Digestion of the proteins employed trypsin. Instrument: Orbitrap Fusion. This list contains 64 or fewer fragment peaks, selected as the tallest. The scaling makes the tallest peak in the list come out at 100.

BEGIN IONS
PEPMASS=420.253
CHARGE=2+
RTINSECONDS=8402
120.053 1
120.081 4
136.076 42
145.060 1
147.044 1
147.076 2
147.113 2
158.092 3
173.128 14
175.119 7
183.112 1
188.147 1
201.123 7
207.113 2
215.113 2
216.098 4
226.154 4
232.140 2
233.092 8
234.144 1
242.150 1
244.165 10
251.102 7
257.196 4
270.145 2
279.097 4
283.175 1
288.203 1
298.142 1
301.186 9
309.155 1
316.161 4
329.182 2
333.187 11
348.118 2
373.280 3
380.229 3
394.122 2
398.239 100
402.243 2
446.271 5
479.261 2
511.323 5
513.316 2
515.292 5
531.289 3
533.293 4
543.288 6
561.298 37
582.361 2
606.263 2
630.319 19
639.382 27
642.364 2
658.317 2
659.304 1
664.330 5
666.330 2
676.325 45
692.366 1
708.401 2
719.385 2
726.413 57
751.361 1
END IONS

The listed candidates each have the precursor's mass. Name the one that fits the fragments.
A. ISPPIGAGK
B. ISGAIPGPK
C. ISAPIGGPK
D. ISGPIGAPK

B (ISGAIPGPK). For the b and y ions, the match counts are 4 for A, 10 for B, 6 for C and 6 for D.

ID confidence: 0.99
Fragment ions:
398.239	y4
726.413	y8
639.382	y7
173.128	a2
244.165	y2
301.186	y3
201.123	b2
511.323	y5
216.098	int(SGA)
226.154	y2-H2O
380.229	y4-H2O
582.361	y6
147.113	y1
329.182	b4
708.401	y8-H2O
283.175	y3-H2O
242.150	int(GAI)
145.060	int(SG)
183.112	b2-H2O